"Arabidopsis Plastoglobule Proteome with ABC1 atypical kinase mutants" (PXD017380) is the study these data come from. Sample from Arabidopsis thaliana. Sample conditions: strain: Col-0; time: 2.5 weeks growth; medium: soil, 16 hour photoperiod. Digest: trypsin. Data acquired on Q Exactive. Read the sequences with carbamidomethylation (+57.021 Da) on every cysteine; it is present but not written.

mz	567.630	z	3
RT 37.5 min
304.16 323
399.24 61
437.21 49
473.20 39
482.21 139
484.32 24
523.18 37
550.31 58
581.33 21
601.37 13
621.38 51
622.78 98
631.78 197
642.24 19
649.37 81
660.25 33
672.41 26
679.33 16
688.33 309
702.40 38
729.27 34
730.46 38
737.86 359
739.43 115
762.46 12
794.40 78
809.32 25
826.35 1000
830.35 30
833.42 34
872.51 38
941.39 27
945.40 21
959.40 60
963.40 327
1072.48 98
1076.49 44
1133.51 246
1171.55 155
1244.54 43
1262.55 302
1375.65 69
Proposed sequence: ILVIEGLHP[+15.9949]M[+15.9949]FDER [leaning]
Fragment ions:
| m/z | ion |
|---|---|
| 826.35 | y6 |
| 737.86 | y12++ |
| 963.40 | y7 |
| 688.33 | y11++ |
| 1262.55 | y10 |
| 1133.51 | y9 |
| 631.78 | y10++ |
| 482.21 | y7++ |
| 622.78 | y10-H2O++ |
| 794.40 | y13++ |
| 1375.65 | y11 |
| 1076.49 | y8 |
| 1244.54 | y10-H2O |
| 473.20 | y7-H2O++ |
| 523.18 | internal P[+15.9949]M[+15.9949]FD |
| 809.32 | y6-NH3 |
| 945.40 | y7-H2O |